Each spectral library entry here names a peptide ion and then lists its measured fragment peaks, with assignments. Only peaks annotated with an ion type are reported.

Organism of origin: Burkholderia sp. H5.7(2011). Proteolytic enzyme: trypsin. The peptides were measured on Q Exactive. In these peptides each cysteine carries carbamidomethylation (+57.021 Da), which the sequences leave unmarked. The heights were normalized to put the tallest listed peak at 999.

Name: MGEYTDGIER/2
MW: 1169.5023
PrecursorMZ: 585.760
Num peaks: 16
84.045 170 imm E-18
86.097 413 imm L/I
102.055 169 imm E
104.053 999 imm M
136.076 419 imm Y
161.074 116 a2
175.119 562 y1
189.069 644 b2
286.150 121 y2-18
318.111 555 b3
474.266 861 y4
589.289 491 y5
690.337 829 y6
853.405 977 y7
982.445 175 y8
1039.471 832 y9
Confidence: high